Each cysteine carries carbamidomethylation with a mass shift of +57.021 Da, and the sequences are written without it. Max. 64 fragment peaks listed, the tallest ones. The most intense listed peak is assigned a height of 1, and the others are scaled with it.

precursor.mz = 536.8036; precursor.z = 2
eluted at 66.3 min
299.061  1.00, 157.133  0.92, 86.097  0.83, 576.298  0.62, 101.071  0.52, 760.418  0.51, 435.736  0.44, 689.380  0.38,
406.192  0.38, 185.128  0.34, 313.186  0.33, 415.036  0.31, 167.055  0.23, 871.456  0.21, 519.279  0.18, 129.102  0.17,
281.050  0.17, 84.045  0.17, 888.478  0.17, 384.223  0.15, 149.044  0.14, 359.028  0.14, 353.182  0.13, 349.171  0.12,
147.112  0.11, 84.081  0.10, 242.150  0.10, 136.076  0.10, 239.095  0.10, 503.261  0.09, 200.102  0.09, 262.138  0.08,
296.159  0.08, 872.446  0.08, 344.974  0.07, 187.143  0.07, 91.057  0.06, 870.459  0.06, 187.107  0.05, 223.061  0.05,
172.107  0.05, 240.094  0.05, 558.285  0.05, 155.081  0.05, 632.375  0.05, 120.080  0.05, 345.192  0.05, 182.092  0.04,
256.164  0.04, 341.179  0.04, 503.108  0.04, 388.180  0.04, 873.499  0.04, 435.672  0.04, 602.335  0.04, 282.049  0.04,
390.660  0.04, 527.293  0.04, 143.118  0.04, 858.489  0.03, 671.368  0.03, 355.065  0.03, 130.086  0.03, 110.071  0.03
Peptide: ALQALGLGSDK
Probability correct: 0.99
Modified residues: none | Intensity explained: 68% | Bond coverage: 9 of 10 | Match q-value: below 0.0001 | From protein: ClpC (BATR1942_19040, A0ABN3ZFB9) | Residues: 49-59 | Protein's organism: Bacillus atrophaeus
Assignments: 84.045 (immonium Q-NH3), 84.081 (immonium K-NH3), 86.097 (immonium L/I), 101.071 (immonium Q), 129.102 (y1-H2O), 130.086 (y1-NH3), 147.112 (y1), 157.133 (a2), 172.107 (internal QA-CO), 185.128 (b2), 200.102 (internal QA), 242.150 (internal LQ), 262.138 (y2), 296.159 (b3-NH3), 313.186 (b3), 345.192 (y7²⁺), 349.171 (y3), 384.223 (b4), 388.180 (y4-H2O), 406.192 (y4), 435.736 (y9-H2O²⁺), 519.279 (y5), 558.285 (y6-H2O), 576.298 (y6), 671.368 (y7-H2O), 689.380 (y7), 760.418 (y8), 870.459 (y9-H2O), 871.456 (y9-NH3), 888.478 (y9)

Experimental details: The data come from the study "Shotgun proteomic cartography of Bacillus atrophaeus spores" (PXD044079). Sample organism: Bacillus atrophaeus ATCC 9372. The sample: strain: ATCC 9372; material: spores; extract: SDS-PAGE single band, trypsin digest. The peptides result from digestion with trypsin. Run on Q Exactive HF.